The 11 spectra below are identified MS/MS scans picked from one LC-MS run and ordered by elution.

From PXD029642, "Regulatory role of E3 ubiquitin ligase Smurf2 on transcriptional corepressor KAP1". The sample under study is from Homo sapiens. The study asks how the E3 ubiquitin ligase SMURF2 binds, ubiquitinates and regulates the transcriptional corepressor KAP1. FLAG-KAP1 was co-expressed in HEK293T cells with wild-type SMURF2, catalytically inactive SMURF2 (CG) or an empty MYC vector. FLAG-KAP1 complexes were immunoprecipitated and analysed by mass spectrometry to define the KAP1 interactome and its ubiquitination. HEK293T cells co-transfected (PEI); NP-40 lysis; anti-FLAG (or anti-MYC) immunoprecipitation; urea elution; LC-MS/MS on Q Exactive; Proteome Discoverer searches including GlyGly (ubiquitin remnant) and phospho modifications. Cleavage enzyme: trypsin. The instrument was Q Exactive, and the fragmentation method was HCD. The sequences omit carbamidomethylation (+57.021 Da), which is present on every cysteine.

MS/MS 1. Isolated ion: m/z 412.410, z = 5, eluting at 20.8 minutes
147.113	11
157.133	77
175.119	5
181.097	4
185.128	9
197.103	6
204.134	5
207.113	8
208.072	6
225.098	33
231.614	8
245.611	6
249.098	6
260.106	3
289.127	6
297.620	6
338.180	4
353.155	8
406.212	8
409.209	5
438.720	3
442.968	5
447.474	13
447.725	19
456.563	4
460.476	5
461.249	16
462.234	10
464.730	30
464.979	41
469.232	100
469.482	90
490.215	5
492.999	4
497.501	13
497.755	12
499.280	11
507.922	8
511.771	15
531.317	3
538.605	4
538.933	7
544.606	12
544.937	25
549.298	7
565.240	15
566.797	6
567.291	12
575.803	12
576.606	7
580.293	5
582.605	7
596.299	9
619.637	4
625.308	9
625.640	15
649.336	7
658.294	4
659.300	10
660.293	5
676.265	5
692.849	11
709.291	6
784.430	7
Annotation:
147.113 → y1
157.133 → a2
185.128 → b2
204.134 → y2
338.180 → ISH internal
353.155 → SHQ internal
461.249 → y8^2
462.234 → y12^3
490.215 → SHQH internal
499.280 → y5
507.922 → y13^3
511.771 → y9^2
566.797 → y10-H2O^2
567.291 → y10-NH3^2
575.803 → y10^2
596.299 → y15^3
625.308 → y16^3
625.640 → y16^3+i
649.336 → y11^2
692.849 → y12^2
784.430 → y7
Match: AISHQHSFQTHERPPTGK
How sure: 99%

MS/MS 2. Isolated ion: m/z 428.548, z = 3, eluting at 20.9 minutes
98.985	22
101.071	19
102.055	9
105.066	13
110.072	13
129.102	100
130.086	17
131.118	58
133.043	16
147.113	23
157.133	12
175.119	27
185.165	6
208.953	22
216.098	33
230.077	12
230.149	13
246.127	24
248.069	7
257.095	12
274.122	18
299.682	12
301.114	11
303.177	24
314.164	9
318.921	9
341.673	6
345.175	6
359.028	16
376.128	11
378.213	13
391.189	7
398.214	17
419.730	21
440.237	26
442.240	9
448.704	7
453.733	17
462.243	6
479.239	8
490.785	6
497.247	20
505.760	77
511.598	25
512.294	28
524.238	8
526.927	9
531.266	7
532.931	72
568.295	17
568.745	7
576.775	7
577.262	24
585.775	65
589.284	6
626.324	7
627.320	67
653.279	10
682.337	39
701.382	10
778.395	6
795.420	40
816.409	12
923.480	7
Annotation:
101.071 → Q immonium
110.072 → H immonium
133.043 → C(cam) immonium
175.119 → y1
246.127 → a2
274.122 → b2
303.177 → y2
341.673 → y5^2
376.128 → CSQ internal
398.214 → y6^2
440.237 → y3
453.733 → y7-NH3^2
462.243 → y7^2
497.247 → y8-NH3^2
505.760 → y8^2
568.295 → y4
576.775 → y9-H2O^2
577.262 → y9-NH3^2
585.775 → y9^2
682.337 → y5
778.395 → y6-NH3
795.420 → y6
923.480 → y7
Match: LCSQLNQHQR
How sure: 99%

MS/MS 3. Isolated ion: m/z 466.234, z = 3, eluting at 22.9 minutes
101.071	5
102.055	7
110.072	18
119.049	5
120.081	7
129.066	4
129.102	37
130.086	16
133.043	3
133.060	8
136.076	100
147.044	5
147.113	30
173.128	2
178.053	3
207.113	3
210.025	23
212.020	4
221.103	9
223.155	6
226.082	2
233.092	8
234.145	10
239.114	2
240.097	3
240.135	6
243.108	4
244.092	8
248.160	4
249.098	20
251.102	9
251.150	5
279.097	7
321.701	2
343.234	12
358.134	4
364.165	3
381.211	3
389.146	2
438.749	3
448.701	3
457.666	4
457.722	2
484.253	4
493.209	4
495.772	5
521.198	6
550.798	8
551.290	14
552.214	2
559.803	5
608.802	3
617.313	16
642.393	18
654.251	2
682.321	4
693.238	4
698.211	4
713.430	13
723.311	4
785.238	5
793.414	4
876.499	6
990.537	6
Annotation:
101.071 → Q immonium
129.066 → AG internal
129.102 → y1-H2O
130.086 → y1-NH3
136.076 → Y immonium
147.113 → y1
243.108 → QN internal
244.092 → DQ internal
251.102 → a2
279.097 → b2
321.701 → y6^2
343.234 → y3
358.134 → DQN internal
389.146 → b3-H2O
438.749 → y8^2
495.772 → y9^2
521.198 → b4
551.290 → y10-NH3^2
559.803 → y10^2
608.802 → y11-NH3^2
617.313 → y11^2
642.393 → y6
713.430 → y7
876.499 → y8
990.537 → y9
Match: YDQNYAGNKPVK
How sure: 99%

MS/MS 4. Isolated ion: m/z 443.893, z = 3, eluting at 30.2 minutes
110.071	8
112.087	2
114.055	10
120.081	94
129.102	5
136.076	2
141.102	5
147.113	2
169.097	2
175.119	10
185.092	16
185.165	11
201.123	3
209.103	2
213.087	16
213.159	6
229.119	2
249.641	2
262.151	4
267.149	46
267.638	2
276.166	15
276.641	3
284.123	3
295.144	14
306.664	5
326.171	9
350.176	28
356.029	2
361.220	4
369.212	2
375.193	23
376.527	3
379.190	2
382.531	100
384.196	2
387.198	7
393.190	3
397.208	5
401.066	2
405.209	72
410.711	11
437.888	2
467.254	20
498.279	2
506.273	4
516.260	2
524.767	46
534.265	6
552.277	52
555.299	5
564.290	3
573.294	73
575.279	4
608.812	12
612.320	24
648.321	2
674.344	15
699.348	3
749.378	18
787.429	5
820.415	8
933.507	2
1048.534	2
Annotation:
110.071 → H immonium
112.087 → R-NH3 immonium
114.055 → b1
175.119 → y1
185.092 → b2
249.641 → y4^2
262.151 → y2
284.123 → APD internal
306.664 → y6^2
326.171 → PDL internal
361.220 → y3
375.193 → y7^2
382.531 → y11^3
397.208 → APDL internal
410.711 → y8^2
437.888 → prec-H2O^3
467.254 → y9^2
498.279 → y4
524.767 → y10^2
534.265 → PDLAH internal
555.299 → y5
564.290 → y11-H2O^2
573.294 → y11^2
608.812 → y12^2
612.320 → y6
749.378 → y7
820.415 → y8
933.507 → y9
1048.534 → y10
Match: (ac)-AAPDLAHGGHVSR
How sure: 99%

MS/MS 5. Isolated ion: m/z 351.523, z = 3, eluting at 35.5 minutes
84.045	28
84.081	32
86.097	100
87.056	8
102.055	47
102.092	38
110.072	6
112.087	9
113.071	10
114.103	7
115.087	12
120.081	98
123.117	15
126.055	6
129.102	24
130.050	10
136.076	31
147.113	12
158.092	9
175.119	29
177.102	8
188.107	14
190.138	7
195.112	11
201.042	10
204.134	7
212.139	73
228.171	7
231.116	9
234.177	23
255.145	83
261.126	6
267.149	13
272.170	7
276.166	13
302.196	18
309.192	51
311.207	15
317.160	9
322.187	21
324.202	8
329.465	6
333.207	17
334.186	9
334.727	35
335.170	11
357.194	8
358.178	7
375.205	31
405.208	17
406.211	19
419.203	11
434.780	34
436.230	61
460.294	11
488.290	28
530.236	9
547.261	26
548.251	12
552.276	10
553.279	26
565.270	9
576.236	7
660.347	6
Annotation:
84.045 → E-H2O immonium
84.081 → K-NH3 immonium
86.097 → L/I immonium
87.056 → N immonium
102.055 → E immonium
112.087 → R-NH3 immonium
120.081 → F immonium
158.092 → y1-NH3
175.119 → y1
188.107 → b3^2
228.171 → b2
311.207 → b3-CH4SO
322.187 → y2
357.194 → b3-H2O
358.178 → b3-NH3
375.205 → b3
419.203 → y3-NH3
436.230 → y3
460.294 → a4
488.290 → b4
547.261 → y4-H2O
548.251 → y4-NH3
565.270 → y4
660.347 → y5-H2O
Match: KVM(ox)LENFR
How sure: 99%

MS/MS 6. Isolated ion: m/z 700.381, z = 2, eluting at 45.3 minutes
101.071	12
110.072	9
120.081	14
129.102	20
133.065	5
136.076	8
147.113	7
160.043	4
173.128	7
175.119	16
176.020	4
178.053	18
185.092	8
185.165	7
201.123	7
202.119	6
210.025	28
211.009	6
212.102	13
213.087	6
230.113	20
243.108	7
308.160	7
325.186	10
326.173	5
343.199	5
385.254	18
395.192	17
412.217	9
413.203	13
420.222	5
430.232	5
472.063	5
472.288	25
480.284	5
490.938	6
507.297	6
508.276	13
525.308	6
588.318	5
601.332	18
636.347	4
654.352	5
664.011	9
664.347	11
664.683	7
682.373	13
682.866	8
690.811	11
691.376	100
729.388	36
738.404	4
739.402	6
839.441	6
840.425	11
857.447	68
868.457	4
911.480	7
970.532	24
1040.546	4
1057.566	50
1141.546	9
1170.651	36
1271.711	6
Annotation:
101.071 → a1
173.128 → LS-CO internal
175.119 → y1
185.092 → SP internal
201.123 → LS internal
202.119 → a2
212.102 → b2-H2O
213.087 → b2-NH3
230.113 → b2
325.186 → b3-H2O
326.173 → b3-NH3
343.199 → b3
385.254 → y3
412.217 → b4-H2O
413.203 → b4-NH3
420.222 → y7-H2O^2
430.232 → b4
472.288 → y4
525.308 → b5-H2O
601.332 → y5
636.347 → y11^2
654.352 → b6-NH3
691.376 → prec-H2O^2
729.388 → y6
839.441 → y7-H2O
840.425 → y7-NH3
857.447 → y7
970.532 → y8
1040.546 → y9-NH3
1057.566 → y9
1170.651 → y10
1271.711 → y11
Match: QTLSIQQESPLR
How sure: 99%

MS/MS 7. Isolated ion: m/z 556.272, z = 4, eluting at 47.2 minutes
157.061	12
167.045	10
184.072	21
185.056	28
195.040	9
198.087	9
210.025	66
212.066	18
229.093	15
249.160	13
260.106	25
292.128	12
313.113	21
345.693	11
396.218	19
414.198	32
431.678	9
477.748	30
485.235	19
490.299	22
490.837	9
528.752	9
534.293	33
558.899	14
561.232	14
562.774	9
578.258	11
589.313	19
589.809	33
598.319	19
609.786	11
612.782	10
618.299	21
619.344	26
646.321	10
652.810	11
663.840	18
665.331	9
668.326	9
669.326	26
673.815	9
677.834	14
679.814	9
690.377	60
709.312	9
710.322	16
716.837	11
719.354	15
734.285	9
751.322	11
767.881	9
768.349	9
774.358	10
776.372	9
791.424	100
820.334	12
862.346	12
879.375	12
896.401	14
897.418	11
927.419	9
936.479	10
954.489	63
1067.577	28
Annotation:
212.066 → b2-NH3
229.093 → b2
260.106 → MQ internal
345.693 → y6^2
396.218 → y7^2
477.748 → y8^2
490.299 → y4
534.293 → y9^2
578.258 → b10^2
589.313 → y10-H2O^2
589.809 → y10-NH3^2
598.319 → y10^2
619.344 → y5
663.840 → y11^2
665.331 → y17^3
690.377 → y6
719.354 → y12-NH3^2
751.322 → b7-NH3
768.349 → b7
791.424 → y7
879.375 → b8-NH3
896.401 → b8
936.479 → y8-H2O
954.489 → y8
1067.577 → y9
Match: NNSIHAMQMQLYTAETNKK
How sure: 99%

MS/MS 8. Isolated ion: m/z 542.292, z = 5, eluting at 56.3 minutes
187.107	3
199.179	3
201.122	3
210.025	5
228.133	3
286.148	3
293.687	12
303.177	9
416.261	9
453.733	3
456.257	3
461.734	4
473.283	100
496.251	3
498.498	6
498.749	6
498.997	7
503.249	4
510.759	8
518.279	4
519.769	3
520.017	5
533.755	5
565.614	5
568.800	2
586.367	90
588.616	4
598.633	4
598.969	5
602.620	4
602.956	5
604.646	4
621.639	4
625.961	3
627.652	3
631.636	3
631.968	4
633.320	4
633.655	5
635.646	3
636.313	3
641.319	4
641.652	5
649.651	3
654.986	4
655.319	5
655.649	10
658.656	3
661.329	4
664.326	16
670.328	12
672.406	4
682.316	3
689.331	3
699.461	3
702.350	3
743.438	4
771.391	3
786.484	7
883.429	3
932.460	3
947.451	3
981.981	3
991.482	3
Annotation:
286.148 → y2-NH3
293.687 → y5^2
303.177 → y2
416.261 → y3
456.257 → y4-NH3
473.283 → y4
586.367 → y5
670.328 → b16^3
Match: HWASSPLHIM(ox)DFQKWKLIGLQR
How sure: 90%

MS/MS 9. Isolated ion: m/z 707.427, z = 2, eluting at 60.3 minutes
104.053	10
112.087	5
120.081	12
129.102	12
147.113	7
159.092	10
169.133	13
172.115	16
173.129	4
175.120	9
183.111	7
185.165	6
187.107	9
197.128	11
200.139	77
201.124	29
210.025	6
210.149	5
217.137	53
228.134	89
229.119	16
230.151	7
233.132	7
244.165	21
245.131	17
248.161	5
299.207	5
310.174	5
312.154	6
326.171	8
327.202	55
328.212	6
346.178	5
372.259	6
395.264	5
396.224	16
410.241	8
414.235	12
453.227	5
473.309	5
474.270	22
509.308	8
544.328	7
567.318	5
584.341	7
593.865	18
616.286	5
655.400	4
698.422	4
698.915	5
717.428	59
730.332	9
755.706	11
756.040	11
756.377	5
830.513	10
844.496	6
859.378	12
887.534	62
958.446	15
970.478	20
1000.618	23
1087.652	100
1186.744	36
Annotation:
120.081 → F immonium
129.102 → y1-H2O
147.113 → y1
173.129 → SL-CO internal
183.111 → SL-H2O internal
187.107 → VS internal
200.139 → a2
201.124 → SL internal
228.134 → b2
230.151 → TK internal
244.165 → y2
299.207 → a3
310.174 → b3-NH3
327.202 → b3
346.178 → PFT internal
372.259 → y3
396.224 → b4-H2O
414.235 → b4
473.309 → y4
474.270 → PFTK internal
509.308 → b5-H2O
544.328 → y10^2
567.318 → b6-NH3
584.341 → b6
593.865 → y11^2
698.422 → prec-H2O^2
698.915 → prec-NH3^2
717.428 → y6
830.513 → y7
887.534 → y8
1000.618 → y9
1087.652 → y10
Match: NLVSLGLPFTKPK
How sure: 99%

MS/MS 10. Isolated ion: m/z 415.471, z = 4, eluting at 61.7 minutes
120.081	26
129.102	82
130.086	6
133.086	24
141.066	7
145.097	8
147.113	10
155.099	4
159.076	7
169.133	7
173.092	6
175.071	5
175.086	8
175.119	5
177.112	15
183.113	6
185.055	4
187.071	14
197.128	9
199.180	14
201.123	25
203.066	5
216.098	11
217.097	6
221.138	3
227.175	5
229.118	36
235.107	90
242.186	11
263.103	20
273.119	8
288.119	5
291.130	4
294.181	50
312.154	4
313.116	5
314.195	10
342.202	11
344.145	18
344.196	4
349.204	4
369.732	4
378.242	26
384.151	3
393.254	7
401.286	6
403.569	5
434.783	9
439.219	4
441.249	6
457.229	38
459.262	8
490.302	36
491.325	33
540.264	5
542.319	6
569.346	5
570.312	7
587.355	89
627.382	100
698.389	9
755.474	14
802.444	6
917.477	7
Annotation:
120.081 → F immonium
129.102 → y1-H2O
130.086 → y1-NH3
147.113 → y1
197.128 → y3^2
201.123 → a2
229.118 → b2
288.119 → TAD internal
294.181 → y2
342.202 → b3
344.145 → DLD internal
344.196 → PVF internal
393.254 → y3
439.219 → b4-H2O
441.249 → PPVF internal
457.229 → b4
490.302 → y4
542.319 → a5
570.312 → b5
587.355 → y5
698.389 → y6-NH3
802.444 → y7
917.477 → y8
Match: LDLDLTADSQPPVFK
How sure: 99%

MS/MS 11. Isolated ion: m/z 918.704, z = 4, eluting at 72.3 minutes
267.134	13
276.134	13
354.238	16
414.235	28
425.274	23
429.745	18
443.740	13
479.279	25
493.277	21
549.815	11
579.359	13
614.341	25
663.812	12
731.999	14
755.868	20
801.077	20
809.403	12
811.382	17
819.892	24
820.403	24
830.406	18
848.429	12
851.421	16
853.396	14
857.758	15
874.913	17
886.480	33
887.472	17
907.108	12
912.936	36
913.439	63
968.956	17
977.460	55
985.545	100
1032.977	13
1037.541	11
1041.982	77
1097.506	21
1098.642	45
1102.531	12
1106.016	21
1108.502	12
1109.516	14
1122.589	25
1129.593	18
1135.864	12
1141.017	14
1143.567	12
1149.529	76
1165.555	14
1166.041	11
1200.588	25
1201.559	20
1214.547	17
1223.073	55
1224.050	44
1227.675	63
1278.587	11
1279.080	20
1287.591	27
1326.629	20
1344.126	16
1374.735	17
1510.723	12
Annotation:
443.740 → b8^2
493.277 → b9^2
549.815 → b10^2
579.359 → y4
614.341 → b11^2
755.868 → y12^2
811.382 → y13-NH3^2
819.892 → y13^2
851.421 → b15-NH3^2
886.480 → b8
912.936 → y14^2
913.439 → y14^2+i
968.956 → y15-NH3^2
977.460 → y15^2
985.545 → b9
1032.977 → y16-H2O^2
1041.982 → y16^2
1097.506 → y17-NH3^2
1098.642 → b10
1106.016 → y17^2
1122.589 → y9
1141.017 → y18-NH3^2
1149.529 → y18^2
1214.547 → y19-NH3^2
1223.073 → y19^2
1227.675 → b11
1278.587 → y20-H2O^2
1279.080 → y20-NH3^2
1287.591 → y20^2
1344.126 → y21^2
1374.735 → b12
1510.723 → y12
Match: GPLTFRDVVIEFSQEEWQCLDTAQQDLYRK
How sure: 90%